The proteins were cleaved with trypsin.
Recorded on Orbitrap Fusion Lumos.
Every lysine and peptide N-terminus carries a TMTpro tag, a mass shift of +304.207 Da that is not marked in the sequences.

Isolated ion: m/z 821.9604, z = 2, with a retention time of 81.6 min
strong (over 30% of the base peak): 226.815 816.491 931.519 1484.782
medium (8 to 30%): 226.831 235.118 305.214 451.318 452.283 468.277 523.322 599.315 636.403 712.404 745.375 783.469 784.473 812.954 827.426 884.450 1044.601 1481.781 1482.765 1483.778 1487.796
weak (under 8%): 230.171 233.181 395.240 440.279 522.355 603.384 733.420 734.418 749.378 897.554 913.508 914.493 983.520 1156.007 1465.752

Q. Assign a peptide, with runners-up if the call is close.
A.
1. YMIN[Deamidated]GVLTLASR [confident, 99%]

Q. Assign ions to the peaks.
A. 305.214 (cleaved tag), 440.279 (a1), 468.277 (b1), 599.315 (b2), 712.404 (b3), 812.954 (prec-H2O^2), 816.491 (y8), 827.426 (b4), 884.450 (b5), 913.508 (y9-H2O), 914.493 (y9-NH3), 931.519 (y9), 983.520 (b6), 1044.601 (y10)